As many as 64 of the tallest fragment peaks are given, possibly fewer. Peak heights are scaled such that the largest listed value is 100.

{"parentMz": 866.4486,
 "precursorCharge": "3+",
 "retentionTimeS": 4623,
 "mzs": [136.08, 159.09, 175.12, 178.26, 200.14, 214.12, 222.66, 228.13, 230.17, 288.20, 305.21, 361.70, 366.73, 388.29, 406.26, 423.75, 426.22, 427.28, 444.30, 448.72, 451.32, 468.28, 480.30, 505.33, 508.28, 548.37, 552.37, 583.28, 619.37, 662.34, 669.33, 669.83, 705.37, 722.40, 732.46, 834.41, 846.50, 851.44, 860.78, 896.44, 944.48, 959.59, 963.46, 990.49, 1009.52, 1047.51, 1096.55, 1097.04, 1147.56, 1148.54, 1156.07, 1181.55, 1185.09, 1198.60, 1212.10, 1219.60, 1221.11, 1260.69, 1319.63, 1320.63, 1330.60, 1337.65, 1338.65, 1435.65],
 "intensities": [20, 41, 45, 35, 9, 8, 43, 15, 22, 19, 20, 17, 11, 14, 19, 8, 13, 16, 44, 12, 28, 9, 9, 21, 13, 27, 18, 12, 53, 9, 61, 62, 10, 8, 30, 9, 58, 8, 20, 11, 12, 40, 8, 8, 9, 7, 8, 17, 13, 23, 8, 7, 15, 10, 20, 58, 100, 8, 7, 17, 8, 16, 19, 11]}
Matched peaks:
y1 +R: 175.12
y2 +L: 288.20
y3 +R: 444.30
y3++: 222.66
y5 +YD: 722.40
y5++: 361.70
y6 +E: 851.44
y6++: 426.22
y9++ +GQE: 583.28
y11 +TA: 1337.65
y11++: 669.33
y18++: 1096.55
b1 +[TMTpro]-T: 406.26
b2 +V: 505.33
b3 +N: 619.37
b4 +L: 732.46
b5 +N: 846.50
b6 +L: 959.59
b8 +WD: 1260.69
y3-NH3: 427.28
y5-NH3: 705.37
y6-NH3: 834.41
y7-NH3: 963.46
y9-H2O: 1147.56
y9-NH3: 1148.54
y11-H2O: 1319.63
y11-NH3: 1320.63
y12-NH3: 1435.65
NL-CO internal: 200.14
VN internal: 214.12
NL internal: 228.13
imm. Y: 136.08
imm. W: 159.09
whole tag: 305.21
y11++ iso1: 669.83
y18++ iso1: 1097.04
y11 iso1: 1338.65
Suggested sequence: [TMTpro]-TVNLNLWDTAGQEEYDRLR
Conf.: 99%
PTMs: a TMTpro tag on the N-terminus; Elemental formula: C107[13C]7H178N30[15N]2O37; Monoisotopic mass: 2596.3206 Da; Precursor error: +1.3 ppm; Matched intensity: 63%; Cleavages seen: 13 of 18; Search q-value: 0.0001; Taxon: Mus musculus; Observed mass: 2596.324 Da

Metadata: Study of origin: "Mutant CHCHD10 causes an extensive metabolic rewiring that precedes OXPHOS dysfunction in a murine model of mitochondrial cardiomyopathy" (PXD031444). The sample originates from Mus musculus. Sample details: material: heart. The digestion used trypsin. Measured on Orbitrap Fusion Lumos (HCD).